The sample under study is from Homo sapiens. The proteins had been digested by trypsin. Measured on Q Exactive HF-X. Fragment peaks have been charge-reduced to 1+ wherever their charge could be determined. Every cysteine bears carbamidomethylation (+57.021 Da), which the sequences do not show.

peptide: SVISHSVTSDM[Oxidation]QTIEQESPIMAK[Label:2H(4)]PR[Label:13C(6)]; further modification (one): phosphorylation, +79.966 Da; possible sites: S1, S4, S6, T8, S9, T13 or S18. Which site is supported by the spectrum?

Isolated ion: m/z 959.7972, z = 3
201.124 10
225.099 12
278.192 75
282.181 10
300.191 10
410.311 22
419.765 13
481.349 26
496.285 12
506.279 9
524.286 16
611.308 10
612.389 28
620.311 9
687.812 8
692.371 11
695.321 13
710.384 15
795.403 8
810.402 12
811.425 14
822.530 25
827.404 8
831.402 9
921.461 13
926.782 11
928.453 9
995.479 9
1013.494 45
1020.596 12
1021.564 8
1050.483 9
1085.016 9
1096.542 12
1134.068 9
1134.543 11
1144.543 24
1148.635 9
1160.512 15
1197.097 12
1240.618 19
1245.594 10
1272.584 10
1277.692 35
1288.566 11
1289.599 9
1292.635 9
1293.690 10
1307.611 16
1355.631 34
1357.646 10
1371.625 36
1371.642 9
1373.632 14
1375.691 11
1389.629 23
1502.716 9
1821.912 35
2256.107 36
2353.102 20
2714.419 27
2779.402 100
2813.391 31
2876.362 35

The modification is assigned to S18: SVISHSVTSDM[Oxidation]QTIEQES[Phospho]PIMAK[Label:2H(4)]PR[Label:13C(6)]. Agreement with b(13) 2+ at 695.321, b(13) at 1389.629 and b(14) at 1502.716 is found for S18 but not for T13. Modification at S18 explains b(10) at 1013.494, b(11) at 1160.512 and b(13) at 1389.629; modification at S9 does not. Putting the modification on S18 matches b(10) at 1013.494, b(11) at 1160.512 and b(13) at 1389.629; putting it on T8 does not.

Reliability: 99%
Identified fragments: y(2) (278.19), y(3) (410.31), y(4) (481.35), y(5) (612.39), y(7) (822.53), y(13) 2+ (795.40), y(22) 2+ (1289.60), b(3) (300.19), b(5) (524.29), b(6) (611.31), b(7) (710.38), b(8) (811.43), b(10) (1013.49), b(11) (1160.51), b(12) (1288.57), b(13) (1389.63), b(13) 2+ (695.32), b(14) (1502.72), y(9)-H3PO4 (1020.60), y(10)-H3PO4 (1148.64), y(11)-H3PO4 (1277.69), y(11)-H2O (1357.65), y(20)-H3PO4 (2256.11), y(21)-H3PO4 2+ (1197.10), y(22)-H3PO4 2+ (1240.62), b(3)-H2O (282.18), b(5)-H2O (506.28), b(7)-H2O (692.37), b(10)-H2O (995.48), b(13)-H2O (1371.63), a(5) (496.29), IS internal (201.12), SH internal (225.10)